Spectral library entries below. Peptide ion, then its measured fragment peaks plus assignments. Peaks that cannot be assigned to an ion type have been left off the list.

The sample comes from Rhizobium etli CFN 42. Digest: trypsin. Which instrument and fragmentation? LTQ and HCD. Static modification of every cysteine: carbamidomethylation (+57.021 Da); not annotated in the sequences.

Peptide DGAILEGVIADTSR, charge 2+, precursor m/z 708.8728
1. (158.093,20) <y1-17>
2. (173.057,159) <b2>
3. (175.120,165) <y1>
4. (199.182,79) <IL-28 internal>
5. (215.140,41) <LE-28 internal>
6. (216.099,73) <a3>
7. (227.177,57) <IL internal>
8. (242.151,45) <GAI internal>
9. (243.135,48) <LE internal>
10. (244.094,827) <b3>
11. (262.152,31) <y2>
12. (286.140,27) <EGV internal>
13. (300.157,27) <LEG internal>
14. (329.184,137) <a4>
15. (339.168,28) <b4-18>
16. (356.219,22) <ILE internal>
17. (357.179,359) <b4>
18. (363.201,179) <y3>
19. (399.227,31) <LEGV internal>
20. (442.268,40) <a5>
21. (470.263,76) <b5>
22. (478.228,89) <y4>
23. (549.265,220) <y5>
24. (571.313,24) <a6>
25. (599.307,31) <b6>
26. (656.331,29) <b7>
27. (662.350,399) <y6>
28. (755.396,38) <b8>
29. (761.419,151) <y7>
30. (818.441,909) <y8>
31. (929.473,87) <y9-18>
32. (947.484,941) <y9>
33. (1060.568,999) <y10>
34. (1173.653,101) <y11>
Confidence in the match: confident, 99%

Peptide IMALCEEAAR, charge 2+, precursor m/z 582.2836
1. (157.134,99) <AL-28 internal>
2. (158.093,19) <y1-17>
3. (175.091,25) <MA-28 internal>
4. (175.120,205) <y1>
5. (185.129,62) <AL internal>
6. (203.086,42) <MA internal>
7. (217.138,546) <a2>
8. (245.133,320) <b2>
9. (246.157,27) <y2>
10. (316.170,240) <b3>
11. (317.195,46) <y3>
12. (345.161,16) <ALC internal>
13. (368.160,43) <y6^2+>
14. (419.126,15) <CEE internal>
15. (424.702,43) <y7^2+>
16. (446.238,73) <y4>
17. (476.202,16) <MALC internal>
18. (575.281,134) <y5>
19. (718.284,15) <y6-17>
20. (735.312,513) <y6>
21. (848.396,380) <y7>
22. (902.409,22) <y8-17>
23. (919.434,999) <y8>
24. (1050.468,229) <y9>
Confidence in the match: confident, 99%

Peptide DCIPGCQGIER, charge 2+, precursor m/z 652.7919
1. (175.120,73) <y1>
2. (248.071,50) <a2>
3. (276.066,380) <b2>
4. (304.163,12) <y2>
5. (389.151,31) <b3>
6. (443.172,11) <PGCQ internal>
7. (458.721,275) <y8^2+>
8. (474.269,18) <y4>
9. (515.263,36) <y9^2+>
10. (602.328,18) <y5>
11. (762.357,10) <y6>
12. (819.381,63) <y7>
13. (899.405,25) <y8-17>
14. (916.435,999) <y8>
15. (1029.519,46) <y9>
Confidence in the match: confident, 99%

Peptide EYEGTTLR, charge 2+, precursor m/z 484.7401
1. (112.088,20) <immonium R-17>
2. (136.077,225) <immonium Y>
3. (158.093,59) <y1-17>
4. (175.120,590) <y1>
5. (265.120,536) <a2>
6. (271.177,31) <y2-17>
7. (275.104,209) <b2-18>
8. (288.205,171) <y2>
9. (293.115,75) <b2>
10. (389.253,256) <y3>
11. (404.148,43) <b3-18>
12. (490.301,155) <y4>
13. (529.312,118) <y5-18>
14. (547.323,999) <y5>
15. (658.356,281) <y6-18>
16. (676.366,786) <y6>
17. (839.431,49) <y7>
Confidence in the match: confident, 99%